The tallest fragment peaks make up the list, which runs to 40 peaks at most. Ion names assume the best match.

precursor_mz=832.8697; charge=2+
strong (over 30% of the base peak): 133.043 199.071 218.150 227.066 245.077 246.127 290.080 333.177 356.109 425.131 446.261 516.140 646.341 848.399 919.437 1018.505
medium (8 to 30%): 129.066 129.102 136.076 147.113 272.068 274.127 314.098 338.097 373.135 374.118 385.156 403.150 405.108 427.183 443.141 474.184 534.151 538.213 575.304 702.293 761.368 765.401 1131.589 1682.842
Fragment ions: y1+ +K 147.11, y2+ +A 218.15, y3+ +D 333.18, y4+ +L 446.26, y5+ +E 575.30, y6+ +A 646.34, y7+ +D 761.37, y8+ +S 848.40, y9+ +A 919.44, y10+ +V 1018.51, y11+ +I 1131.59, b2+ +ED 245.08, b3+ +E 374.12, b4+ +C[+57.0215] 534.15, y1-H2O+ 129.10, b2-H2O+ 227.07, b3-H2O+ 356.11, b4-H2O+ 516.14, EC[+57.0215]-H2O internal 272.07, EC[+57.0215] internal 290.08, DEC[+57.0215] internal 405.11, imm C(cam) 133.04
Sequences that fit:
1. EDEC[+57.0215]IVASDAELDAK (confidence 99%)
PTMs: carbamidomethylation on C4
Chemical formula: C67H109N17O30S
Theoretical neutral mass: 1663.7247 Da
Precursor error: +0.1 ppm
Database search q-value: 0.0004
Precursor neutral mass: 1663.725 Da

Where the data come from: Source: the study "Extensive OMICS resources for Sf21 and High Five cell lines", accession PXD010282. Species in the dataset: Spodoptera frugiperda and Trichoplusia ni. Sample conditions: strain: Sf21; material: cells; extract: tryptic peptides, high pH reversed-phase prefractionated; method: MaxQuant Andromeda peak list, HCD FTMS. Proteins were proteolysed with trypsin. Fragment peaks have been charge-reduced to 1+ wherever their charge could be determined.